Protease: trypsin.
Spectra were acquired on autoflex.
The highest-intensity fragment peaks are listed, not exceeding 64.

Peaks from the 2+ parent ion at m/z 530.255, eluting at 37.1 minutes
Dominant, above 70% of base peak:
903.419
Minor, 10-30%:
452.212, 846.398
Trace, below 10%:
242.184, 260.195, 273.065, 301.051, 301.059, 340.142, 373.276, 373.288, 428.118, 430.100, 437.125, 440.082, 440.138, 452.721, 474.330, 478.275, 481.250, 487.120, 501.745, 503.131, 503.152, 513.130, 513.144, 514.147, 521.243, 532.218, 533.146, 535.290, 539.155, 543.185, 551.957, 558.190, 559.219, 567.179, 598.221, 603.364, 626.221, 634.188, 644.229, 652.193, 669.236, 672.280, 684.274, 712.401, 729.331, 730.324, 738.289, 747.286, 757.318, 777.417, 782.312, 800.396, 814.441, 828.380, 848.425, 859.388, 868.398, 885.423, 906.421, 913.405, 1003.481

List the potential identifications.
#1 GVGY[+79.9663]ETILK	0.99

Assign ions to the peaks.
m/z 242.184: y2-H2O
m/z 260.195: y2
m/z 301.059: internal GY[+79.9663]
m/z 373.276: y3
m/z 430.100: internal GY[+79.9663]E
m/z 452.212: y7++
m/z 474.330: y4
m/z 501.745: y8++
m/z 521.243: parent-H2O++
m/z 603.364: y5
m/z 782.312: b7-H2O
m/z 828.380: y6-H2O
m/z 846.398: y6
m/z 903.419: y7
m/z 913.405: b8

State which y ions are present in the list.
y2, y3, y4, y5, y6, y7 and y8.

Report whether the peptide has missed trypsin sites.
Missed sites: 0.

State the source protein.
G-protein coupled receptor family C group 5 member C (GPRC5C, Q9NQ84), residues 321 to 329.

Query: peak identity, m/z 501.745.
The annotation at m/z 501.745 is y8++, which stands for the last 8 residues (VGYETILK), charge 2+.